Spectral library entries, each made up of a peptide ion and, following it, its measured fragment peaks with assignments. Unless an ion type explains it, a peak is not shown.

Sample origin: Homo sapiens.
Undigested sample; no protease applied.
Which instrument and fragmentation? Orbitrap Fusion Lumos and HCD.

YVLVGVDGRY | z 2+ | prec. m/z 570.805
(977.5450, 5) y(9)
(878.4733, 88) y(8)
(765.3892, 60) y(7)
(748.3680, 2) y(7)-NH3
(666.3207, 100) y(6)
(609.2988, 8) y(5)
(510.2306, 10) y(4)
(395.2036, 24) y(3)
(376.2231, 23) b(3)
(270.1810, 2) internal LVG
(263.1389, 60) b(2)
(235.1440, 68) a(2)
(213.1597, 8) internal VL
(185.1649, 15) internal VL-CO
(182.0813, 6) y(1)
(157.0972, 2) internal VG
(136.0757, 36) immonium Y
(129.1023, 7) internal VG-CO
P(correct): 0.99